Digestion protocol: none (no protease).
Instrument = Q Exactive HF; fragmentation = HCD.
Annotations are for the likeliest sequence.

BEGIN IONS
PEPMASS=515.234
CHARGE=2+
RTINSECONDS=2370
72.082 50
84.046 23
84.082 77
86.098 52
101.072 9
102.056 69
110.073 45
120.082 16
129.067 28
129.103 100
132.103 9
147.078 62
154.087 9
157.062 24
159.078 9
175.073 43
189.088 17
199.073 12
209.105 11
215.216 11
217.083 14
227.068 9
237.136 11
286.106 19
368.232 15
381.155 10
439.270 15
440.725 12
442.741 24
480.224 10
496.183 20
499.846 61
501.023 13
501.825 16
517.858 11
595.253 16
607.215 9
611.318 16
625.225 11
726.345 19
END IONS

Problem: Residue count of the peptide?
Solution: Its length is 10 residues.

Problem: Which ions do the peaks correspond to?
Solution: y1 (132.103), y3 (368.232), y4 (439.270), y6 (611.318), y7 (726.345), b2 (175.073), b2-H2O (157.062), b3-H2O (286.106), a2 (147.078), int(GDAH) (381.155), imm. V (72.082), imm. E-H2O (84.046), imm. L/I (86.098), imm. E (102.056), imm. H (110.073)

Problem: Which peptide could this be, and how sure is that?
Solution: SSEDGDAHVL (0.99)